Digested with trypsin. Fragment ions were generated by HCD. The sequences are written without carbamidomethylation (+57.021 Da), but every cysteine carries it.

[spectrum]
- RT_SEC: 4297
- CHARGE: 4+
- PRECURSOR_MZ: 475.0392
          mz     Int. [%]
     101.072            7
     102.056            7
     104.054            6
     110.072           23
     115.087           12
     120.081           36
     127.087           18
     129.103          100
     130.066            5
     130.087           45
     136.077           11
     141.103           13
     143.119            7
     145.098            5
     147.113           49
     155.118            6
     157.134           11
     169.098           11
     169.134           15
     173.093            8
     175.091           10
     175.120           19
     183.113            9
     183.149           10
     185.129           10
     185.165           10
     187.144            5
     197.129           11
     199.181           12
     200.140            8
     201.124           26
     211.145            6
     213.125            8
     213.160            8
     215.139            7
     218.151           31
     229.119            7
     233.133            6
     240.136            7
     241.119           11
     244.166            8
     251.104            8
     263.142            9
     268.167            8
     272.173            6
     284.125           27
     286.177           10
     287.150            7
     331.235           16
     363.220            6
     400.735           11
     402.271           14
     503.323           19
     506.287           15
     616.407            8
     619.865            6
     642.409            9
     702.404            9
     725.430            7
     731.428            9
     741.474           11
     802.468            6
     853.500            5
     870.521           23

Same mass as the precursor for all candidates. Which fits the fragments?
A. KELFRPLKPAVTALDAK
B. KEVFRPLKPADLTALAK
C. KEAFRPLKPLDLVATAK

The peptide is KEVFRPLKPADLTALAK (B). Count of matched b and y ions: 2 for A, 9 for B and 2 for C.

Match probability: 0.99
Annotation: imm(E) at 102.06, imm(F) at 120.08, y1-H2O at 129.10, y1-NH3 at 130.09, y1 at 147.11, y2-H2O at 200.14, y2-NH3 at 201.12, y2 at 218.15, b2-H2O at 240.14, b2-NH3 at 241.12, int LTA-H2O at 268.17, int PAD at 284.13, int LTA at 286.18, y3 at 331.24, y4 at 402.27, y5 at 503.32, y6 at 616.41, y7 at 731.43, y8 at 802.47, b7-NH3 at 853.50, b7 at 870.52